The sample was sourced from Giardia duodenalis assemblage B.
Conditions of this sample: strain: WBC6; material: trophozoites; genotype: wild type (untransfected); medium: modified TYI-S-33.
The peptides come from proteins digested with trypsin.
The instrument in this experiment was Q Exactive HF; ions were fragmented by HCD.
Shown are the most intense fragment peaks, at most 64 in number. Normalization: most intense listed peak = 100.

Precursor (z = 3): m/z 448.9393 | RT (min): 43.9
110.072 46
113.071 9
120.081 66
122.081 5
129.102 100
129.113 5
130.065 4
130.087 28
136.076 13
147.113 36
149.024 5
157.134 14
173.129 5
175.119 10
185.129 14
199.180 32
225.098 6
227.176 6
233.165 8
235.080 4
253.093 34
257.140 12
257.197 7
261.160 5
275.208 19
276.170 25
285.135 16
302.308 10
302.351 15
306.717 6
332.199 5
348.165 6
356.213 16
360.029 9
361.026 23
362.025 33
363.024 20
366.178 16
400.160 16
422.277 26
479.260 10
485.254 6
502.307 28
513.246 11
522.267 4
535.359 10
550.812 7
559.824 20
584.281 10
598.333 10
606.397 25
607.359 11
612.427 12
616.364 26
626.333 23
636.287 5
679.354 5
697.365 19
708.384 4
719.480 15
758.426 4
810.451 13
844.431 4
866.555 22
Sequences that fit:
  LLDHFIAIFKK (99%)
Precursor neutral mass: 1343.796 Da
Residues the ladder does not order: none
Fragment matches: immonium H at 110.072; immonium F at 120.081; y1-H2O at 129.102; y1-NH3 at 130.087; y1 at 147.113; int. IA-CO at 157.134; int. IA at 185.129; a2 at 199.180; int. DH-CO at 225.098; b2 at 227.176; int. FI-CO at 233.165; int. DH at 253.093; int. HF-CO at 257.140; y2-H2O at 257.197; int. FI at 261.160; y2 at 275.208; int. FK at 276.170; int. HF at 285.135; int. FIA at 332.199; int. LDH at 366.178; int. DHF at 400.160; y3 at 422.277; b4 at 479.260; y8++ at 502.307; int. LDHF at 513.246; y4 at 535.359; y9-H2O++ at 550.812; y9++ at 559.824; a5 at 598.333; y5 at 606.397; y10-H2O++ at 607.359; y10++ at 616.364; b5 at 626.333; y6 at 719.480; b7 at 810.451; y7 at 866.555